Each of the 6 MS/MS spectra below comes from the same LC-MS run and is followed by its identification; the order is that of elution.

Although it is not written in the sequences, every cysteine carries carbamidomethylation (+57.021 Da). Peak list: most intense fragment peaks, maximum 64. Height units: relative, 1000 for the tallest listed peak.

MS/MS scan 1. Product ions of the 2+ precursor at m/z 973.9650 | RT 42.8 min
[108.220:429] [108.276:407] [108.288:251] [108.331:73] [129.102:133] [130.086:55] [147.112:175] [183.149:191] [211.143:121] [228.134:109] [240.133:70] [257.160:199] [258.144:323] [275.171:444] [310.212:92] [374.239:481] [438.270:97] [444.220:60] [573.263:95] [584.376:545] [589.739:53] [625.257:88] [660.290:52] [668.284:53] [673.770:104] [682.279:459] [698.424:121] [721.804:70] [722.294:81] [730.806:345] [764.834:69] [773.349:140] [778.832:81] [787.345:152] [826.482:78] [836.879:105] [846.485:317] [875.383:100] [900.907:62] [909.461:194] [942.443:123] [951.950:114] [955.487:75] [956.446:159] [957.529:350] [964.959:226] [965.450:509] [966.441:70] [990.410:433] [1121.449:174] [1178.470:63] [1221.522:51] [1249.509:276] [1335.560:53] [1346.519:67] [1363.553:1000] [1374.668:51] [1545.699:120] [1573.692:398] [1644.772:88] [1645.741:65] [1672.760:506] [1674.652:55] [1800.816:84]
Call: TRGEESSQDMGANPIVQK
Posterior probability: 0.99
Other contenders: none
Calculated monoisotopic mass: 1945.9164 Da; Explained intensity: 75%; Source protein: L-rhamnose mutarotase (rhaM, A0A412XT67); Location: 58-75; Order not shown by the fragments: T1-E4, S7-Q8
Fragment ions:
[108.220:429][unassigned] [108.276:407][unassigned] [108.288:251][unassigned] [108.331:73][unassigned] [129.102:133][y1-H2O] [130.086:55][y1-NH3] [147.112:175][y1] [183.149:191][internal PI-CO] [211.143:121][internal PI] [228.134:109][internal VQ] [240.133:70][unassigned] [257.160:199][y2-H2O] [258.144:323][y2-NH3] [275.171:444][y2] [310.212:92][internal PIV] [374.239:481][y3] [438.270:97][internal PIVQ] [444.220:60][b4] [573.263:95][b5] [584.376:545][y5] [589.739:53][b11²⁺] [625.257:88][b12²⁺] [660.290:52][b6] [668.284:53][unassigned] [673.770:104][b13-NH3²⁺] [682.279:459][b13²⁺] [698.424:121][y6] [721.804:70][b14-H2O²⁺] [722.294:81][b14-NH3²⁺] [730.806:345][b14²⁺] [764.834:69][unassigned] [773.349:140][unassigned] [778.832:81][b15-NH3²⁺] [787.345:152][b15²⁺] [826.482:78][y8] [836.879:105][b16²⁺] [846.485:317][unassigned] [875.383:100][b8] [900.907:62][b17²⁺] [909.461:194][unassigned] [942.443:123][unassigned] [951.950:114][unassigned] [955.487:75][unassigned] [956.446:159][unassigned] [957.529:350][unassigned] [964.959:226][p-H2O²⁺] [965.450:509][p-NH3²⁺] [966.441:70][unassigned] [990.410:433][b9] [1121.449:174][b10] [1178.470:63][b11] [1221.522:51][a12] [1249.509:276][b12] [1335.560:53][a13] [1346.519:67][b13-NH3] [1363.553:1000][b13] [1374.668:51][y13] [1545.699:120][a15] [1573.692:398][b15] [1644.772:88][a16] [1645.741:65][unassigned] [1672.760:506][b16] [1674.652:55][unassigned] [1800.816:84][b17]

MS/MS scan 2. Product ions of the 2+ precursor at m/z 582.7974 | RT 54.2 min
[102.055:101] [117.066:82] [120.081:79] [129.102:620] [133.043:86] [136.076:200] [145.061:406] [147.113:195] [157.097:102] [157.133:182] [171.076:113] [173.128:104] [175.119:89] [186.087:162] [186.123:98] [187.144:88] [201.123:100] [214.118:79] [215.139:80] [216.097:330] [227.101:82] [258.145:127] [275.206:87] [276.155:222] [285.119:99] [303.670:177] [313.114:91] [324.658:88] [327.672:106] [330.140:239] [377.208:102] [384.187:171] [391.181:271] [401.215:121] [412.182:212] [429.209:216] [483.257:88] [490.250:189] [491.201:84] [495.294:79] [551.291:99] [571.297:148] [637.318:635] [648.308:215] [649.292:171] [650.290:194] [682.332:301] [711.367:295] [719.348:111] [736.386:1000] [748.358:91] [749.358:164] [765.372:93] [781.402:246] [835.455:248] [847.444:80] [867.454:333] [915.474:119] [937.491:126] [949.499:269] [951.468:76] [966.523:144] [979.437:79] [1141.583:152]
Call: SGANVVFVDEK
Posterior probability: 0.99
Other contenders: none
Calculated monoisotopic mass: 1163.5823 Da; Explained intensity: 52%; Source protein: Glycine dehydrogenase (decarboxylating) (gcvP, A0A6N2SGA2); Location: 164-174; Order not shown by the fragments: S1-G2
Fragment ions:
[102.055:101][immonium E] [117.066:82][a2] [120.081:79][immonium F] [129.102:620][y1-H2O] [133.043:86][unassigned] [136.076:200][unassigned] [145.061:406][b2] [147.113:195][y1] [157.097:102][unassigned] [157.133:182][unassigned] [171.076:113][unassigned] [173.128:104][unassigned] [175.119:89][unassigned] [186.087:162][internal AN] [186.123:98][internal NV-CO] [187.144:88][unassigned] [201.123:100][unassigned] [214.118:79][internal NV] [215.139:80][unassigned] [216.097:330][b3] [227.101:82][unassigned] [258.145:127][y2-H2O] [275.206:87][unassigned] [276.155:222][y2] [285.119:99][unassigned] [303.670:177][unassigned] [313.114:91][b4-NH3] [324.658:88][unassigned] [327.672:106][unassigned] [330.140:239][b4] [377.208:102][unassigned] [384.187:171][unassigned] [391.181:271][y3] [401.215:121][a5] [412.182:212][b5-NH3] [429.209:216][b5] [483.257:88][unassigned] [490.250:189][y4] [491.201:84][unassigned] [495.294:79][unassigned] [551.291:99][unassigned] [571.297:148][unassigned] [637.318:635][y5] [648.308:215][unassigned] [649.292:171][unassigned] [650.290:194][unassigned] [682.332:301][unassigned] [711.367:295][unassigned] [719.348:111][unassigned] [736.386:1000][y6] [748.358:91][unassigned] [749.358:164][unassigned] [765.372:93][unassigned] [781.402:246][unassigned] [835.455:248][y7] [847.444:80][unassigned] [867.454:333][unassigned] [915.474:119][unassigned] [937.491:126][unassigned] [949.499:269][y8] [951.468:76][unassigned] [966.523:144][unassigned] [979.437:79][unassigned] [1141.583:152][unassigned]
Likely also present: SLVHNMVVGVSEGYKK (3+), giving b2 201.123, y2 275.206, y4 495.294, b5 551.291, b6 682.332, y6 711.367, b7 781.402, y8 867.454, b9 937.491, y9 966.523

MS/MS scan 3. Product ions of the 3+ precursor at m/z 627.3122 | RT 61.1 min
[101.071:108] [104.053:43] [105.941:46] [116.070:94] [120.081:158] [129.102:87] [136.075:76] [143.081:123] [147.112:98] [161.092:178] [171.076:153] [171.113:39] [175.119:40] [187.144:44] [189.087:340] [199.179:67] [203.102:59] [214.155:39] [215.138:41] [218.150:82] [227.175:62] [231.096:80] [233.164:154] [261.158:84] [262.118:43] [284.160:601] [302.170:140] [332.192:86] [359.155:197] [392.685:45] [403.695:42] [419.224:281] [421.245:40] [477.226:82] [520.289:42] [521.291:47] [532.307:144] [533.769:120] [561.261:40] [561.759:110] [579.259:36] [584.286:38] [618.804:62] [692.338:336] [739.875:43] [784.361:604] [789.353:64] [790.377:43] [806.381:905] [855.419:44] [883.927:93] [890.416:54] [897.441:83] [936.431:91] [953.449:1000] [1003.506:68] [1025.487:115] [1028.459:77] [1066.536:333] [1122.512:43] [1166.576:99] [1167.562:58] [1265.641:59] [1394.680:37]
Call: IGDTVEVYIENQEDKK
Posterior probability: 0.90
Other contenders: none
Calculated monoisotopic mass: 1878.9211 Da; Explained intensity: 10%; Order not shown by the fragments: D3-V5, E10-K15
Fragment ions:
[101.071:108][immonium Q] [104.053:43][unassigned] [105.941:46][unassigned] [116.070:94][unassigned] [120.081:158][unassigned] [129.102:87][y1-H2O] [136.075:76][immonium Y] [143.081:123][unassigned] [147.112:98][y1] [161.092:178][unassigned] [171.076:153][unassigned] [171.113:39][b2] [175.119:40][unassigned] [187.144:44][unassigned] [189.087:340][unassigned] [199.179:67][unassigned] [203.102:59][unassigned] [214.155:39][unassigned] [215.138:41][unassigned] [218.150:82][unassigned] [227.175:62][unassigned] [231.096:80][unassigned] [233.164:154][unassigned] [261.158:84][unassigned] [262.118:43][unassigned] [284.160:601][unassigned] [302.170:140][unassigned] [332.192:86][unassigned] [359.155:197][unassigned] [392.685:45][unassigned] [403.695:42][unassigned] [419.224:281][unassigned] [421.245:40][unassigned] [477.226:82][unassigned] [520.289:42][unassigned] [521.291:47][unassigned] [532.307:144][unassigned] [533.769:120][unassigned] [561.261:40][unassigned] [561.759:110][unassigned] [579.259:36][unassigned] [584.286:38][unassigned] [618.804:62][unassigned] [692.338:336][unassigned] [739.875:43][unassigned] [784.361:604][unassigned] [789.353:64][unassigned] [790.377:43][unassigned] [806.381:905][unassigned] [855.419:44][y14²⁺] [883.927:93][y15²⁺] [890.416:54][y7] [897.441:83][unassigned] [936.431:91][unassigned] [953.449:1000][unassigned] [1003.506:68][y8] [1025.487:115][unassigned] [1028.459:77][unassigned] [1066.536:333][unassigned] [1122.512:43][unassigned] [1166.576:99][y9] [1167.562:58][unassigned] [1265.641:59][y10] [1394.680:37][y11]
Likely also present: STLFNCLSNAK (2+), giving b2 189.087, y2 218.150, b3 302.170, y3 332.192, y4 419.224, y5 532.307, y6 692.338, y7 806.381, y8 953.449, y9 1066.536

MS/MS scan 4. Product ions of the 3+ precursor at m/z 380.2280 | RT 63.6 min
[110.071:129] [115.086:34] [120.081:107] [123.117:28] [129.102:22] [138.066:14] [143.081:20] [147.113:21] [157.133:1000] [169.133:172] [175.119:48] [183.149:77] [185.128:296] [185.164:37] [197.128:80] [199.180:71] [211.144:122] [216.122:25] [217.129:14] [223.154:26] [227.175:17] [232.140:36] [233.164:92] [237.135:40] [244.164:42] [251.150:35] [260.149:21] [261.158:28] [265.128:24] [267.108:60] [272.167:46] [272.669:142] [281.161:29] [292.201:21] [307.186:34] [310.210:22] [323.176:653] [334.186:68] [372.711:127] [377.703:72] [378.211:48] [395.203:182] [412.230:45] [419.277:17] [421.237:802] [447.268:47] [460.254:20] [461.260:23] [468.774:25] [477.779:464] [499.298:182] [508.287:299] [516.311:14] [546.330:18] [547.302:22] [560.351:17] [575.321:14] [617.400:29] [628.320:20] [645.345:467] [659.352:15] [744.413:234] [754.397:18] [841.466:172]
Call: AILPVHLYGR
Posterior probability: 0.99
Other contenders: none
Calculated monoisotopic mass: 1137.6659 Da; Explained intensity: 80%; Order not shown by the fragments: A1-I2
Fragment ions:
[110.071:129][immonium H] [115.086:34][unassigned] [120.081:107][unassigned] [123.117:28][unassigned] [129.102:22][unassigned] [138.066:14][unassigned] [143.081:20][unassigned] [147.113:21][unassigned] [157.133:1000][a2] [169.133:172][internal PV-CO] [175.119:48][y1] [183.149:77][internal LP-CO] [185.128:296][b2] [185.164:37][unassigned] [197.128:80][internal PV] [199.180:71][internal IL-CO] [211.144:122][internal LP] [216.122:25][unassigned] [217.129:14][unassigned] [223.154:26][internal HL-CO] [227.175:17][internal IL] [232.140:36][y2] [233.164:92][unassigned] [237.135:40][internal VH] [244.164:42][unassigned] [251.150:35][internal HL] [260.149:21][unassigned] [261.158:28][unassigned] [265.128:24][unassigned] [267.108:60][unassigned] [272.167:46][unassigned] [272.669:142][unassigned] [281.161:29][y7³⁺] [292.201:21][unassigned] [307.186:34][unassigned] [310.210:22][internal LPV] [323.176:653][y5²⁺] [334.186:68][internal PVH] [372.711:127][y6²⁺] [377.703:72][unassigned] [378.211:48][unassigned] [395.203:182][y3] [412.230:45][unassigned] [419.277:17][unassigned] [421.237:802][y7²⁺] [447.268:47][internal LPVH] [460.254:20][unassigned] [461.260:23][unassigned] [468.774:25][unassigned] [477.779:464][y8²⁺] [499.298:182][unassigned] [508.287:299][y4] [516.311:14][unassigned] [546.330:18][unassigned] [547.302:22][unassigned] [560.351:17][unassigned] [575.321:14][unassigned] [617.400:29][unassigned] [628.320:20][y5-NH3] [645.345:467][y5] [659.352:15][unassigned] [744.413:234][y6] [754.397:18][unassigned] [841.466:172][y7]

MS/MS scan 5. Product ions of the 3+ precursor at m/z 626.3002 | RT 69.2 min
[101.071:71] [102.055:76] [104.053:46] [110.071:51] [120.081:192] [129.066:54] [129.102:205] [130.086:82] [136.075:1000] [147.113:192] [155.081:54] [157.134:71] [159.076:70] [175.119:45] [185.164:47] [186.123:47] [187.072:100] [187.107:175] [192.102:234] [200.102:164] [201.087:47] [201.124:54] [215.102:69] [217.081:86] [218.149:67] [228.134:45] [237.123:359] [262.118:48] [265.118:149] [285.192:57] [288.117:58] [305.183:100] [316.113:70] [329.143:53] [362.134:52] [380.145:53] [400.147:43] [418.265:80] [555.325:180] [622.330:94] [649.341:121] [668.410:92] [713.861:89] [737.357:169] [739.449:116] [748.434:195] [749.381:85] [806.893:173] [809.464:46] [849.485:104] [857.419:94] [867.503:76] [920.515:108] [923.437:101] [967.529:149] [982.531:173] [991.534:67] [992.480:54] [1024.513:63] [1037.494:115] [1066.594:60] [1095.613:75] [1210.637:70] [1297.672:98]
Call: YTDAESDLDQAIHLSAK
Posterior probability: 0.99
Other contenders: none
Calculated monoisotopic mass: 1875.8850 Da; Explained intensity: 65%; Order not shown by the fragments: none
Fragment ions:
[101.071:71][immonium Q] [102.055:76][immonium E] [104.053:46][unassigned] [110.071:51][immonium H] [120.081:192][unassigned] [129.066:54][unassigned] [129.102:205][y1-H2O] [130.086:82][y1-NH3] [136.075:1000][immonium Y] [147.113:192][y1] [155.081:54][unassigned] [157.134:71][unassigned] [159.076:70][internal SA] [175.119:45][unassigned] [185.164:47][unassigned] [186.123:47][unassigned] [187.072:100][internal DA] [187.107:175][unassigned] [192.102:234][unassigned] [200.102:164][internal QA] [201.087:47][internal AE] [201.124:54][y2-NH3] [215.102:69][unassigned] [217.081:86][internal TD] [218.149:67][y2] [228.134:45][unassigned] [237.123:359][a2] [262.118:48][unassigned] [265.118:149][b2] [285.192:57][unassigned] [288.117:58][internal TDA] [305.183:100][y3] [316.113:70][internal DAE] [329.143:53][unassigned] [362.134:52][b3-H2O] [380.145:53][b3] [400.147:43][unassigned] [418.265:80][y4] [555.325:180][y5] [622.330:94][unassigned] [649.341:121][y12²⁺] [668.410:92][y6] [713.861:89][y13²⁺] [737.357:169][unassigned] [739.449:116][y7] [748.434:195][unassigned] [749.381:85][y14²⁺] [806.893:173][y15²⁺] [809.464:46][unassigned] [849.485:104][y8-H2O] [857.419:94][y16²⁺] [867.503:76][y8] [920.515:108][unassigned] [923.437:101][unassigned] [967.529:149][unassigned] [982.531:173][y9] [991.534:67][unassigned] [992.480:54][unassigned] [1024.513:63][unassigned] [1037.494:115][unassigned] [1066.594:60][unassigned] [1095.613:75][y10] [1210.637:70][y11] [1297.672:98][y12]
Likely also present: DVNWDYVQGR (2+), giving y1 175.119, b2 215.102, b3 329.143, y5 622.330, y6 737.357, y7 923.437

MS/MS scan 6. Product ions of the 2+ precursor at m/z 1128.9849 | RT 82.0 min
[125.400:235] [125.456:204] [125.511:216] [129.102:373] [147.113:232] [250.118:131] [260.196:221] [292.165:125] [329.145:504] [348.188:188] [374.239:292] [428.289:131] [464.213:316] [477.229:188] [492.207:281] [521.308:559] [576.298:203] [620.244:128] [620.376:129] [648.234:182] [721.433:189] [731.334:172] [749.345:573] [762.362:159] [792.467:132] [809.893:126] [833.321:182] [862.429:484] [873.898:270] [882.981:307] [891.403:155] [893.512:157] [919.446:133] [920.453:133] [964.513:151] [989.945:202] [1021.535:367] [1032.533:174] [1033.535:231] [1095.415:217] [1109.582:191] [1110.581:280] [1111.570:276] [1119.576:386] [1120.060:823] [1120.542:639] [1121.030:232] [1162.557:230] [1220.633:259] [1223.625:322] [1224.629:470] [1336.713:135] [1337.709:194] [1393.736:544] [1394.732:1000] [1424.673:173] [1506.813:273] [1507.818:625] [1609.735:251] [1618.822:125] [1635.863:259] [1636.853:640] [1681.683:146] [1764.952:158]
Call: YDTMHGQFDGTIEADVENSK
Posterior probability: 0.99
Other contenders: none
Calculated monoisotopic mass: 2255.9641 Da; Explained intensity: 17%; Order not shown by the fragments: Y1-D2, T3-M4, G6-Q7, F8-D9, G10-I12, A14-D15, N18-S19
Fragment ions:
[125.400:235][unassigned] [125.456:204][unassigned] [125.511:216][unassigned] [129.102:373][y1-H2O] [147.113:232][y1] [250.118:131][unassigned] [260.196:221][unassigned] [292.165:125][unassigned] [329.145:504][unassigned] [348.188:188][y3] [374.239:292][unassigned] [428.289:131][unassigned] [464.213:316][unassigned] [477.229:188][y4] [492.207:281][unassigned] [521.308:559][unassigned] [576.298:203][y5] [620.244:128][unassigned] [620.376:129][unassigned] [648.234:182][unassigned] [721.433:189][unassigned] [731.334:172][unassigned] [749.345:573][unassigned] [762.362:159][y7] [792.467:132][unassigned] [809.893:126][unassigned] [833.321:182][b7] [862.429:484][unassigned] [873.898:270][y16²⁺] [882.981:307][unassigned] [891.403:155][y8] [893.512:157][unassigned] [919.446:133][unassigned] [920.453:133][unassigned] [964.513:151][unassigned] [989.945:202][y18²⁺] [1021.535:367][unassigned] [1032.533:174][unassigned] [1033.535:231][unassigned] [1095.415:217][b9] [1109.582:191][unassigned] [1110.581:280][unassigned] [1111.570:276][unassigned] [1119.576:386][unassigned] [1120.060:823][unassigned] [1120.542:639][unassigned] [1121.030:232][unassigned] [1162.557:230][y11] [1220.633:259][unassigned] [1223.625:322][unassigned] [1224.629:470][unassigned] [1336.713:135][unassigned] [1337.709:194][unassigned] [1393.736:544][unassigned] [1394.732:1000][unassigned] [1424.673:173][unassigned] [1506.813:273][unassigned] [1507.818:625][unassigned] [1609.735:251][y15] [1618.822:125][unassigned] [1635.863:259][unassigned] [1636.853:640][unassigned] [1681.683:146][b15] [1764.952:158][unassigned]
Likely also present: VDNYKELGLNSETATVFNLK (2+), giving y2 260.196, b3 329.145, y3 374.239, b4 492.207, y4 521.308, y5 620.376, b6 749.345, b7 862.429, y8 893.512, b8 919.446, b9 1032.533, y10 1109.582, y11 1223.625, y12 1336.713, y13 1393.736, y14 1506.813, y15 1635.863

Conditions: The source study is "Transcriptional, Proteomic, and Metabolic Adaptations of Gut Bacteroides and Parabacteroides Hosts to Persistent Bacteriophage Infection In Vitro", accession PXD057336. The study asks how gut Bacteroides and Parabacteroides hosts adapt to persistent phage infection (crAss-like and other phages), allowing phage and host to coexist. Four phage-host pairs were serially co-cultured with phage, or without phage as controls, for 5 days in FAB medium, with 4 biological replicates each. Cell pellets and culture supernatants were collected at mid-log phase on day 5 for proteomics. Peptides were generated by digestion with trypsin. Spectra from Orbitrap Exploris 480, fragmentation method HCD.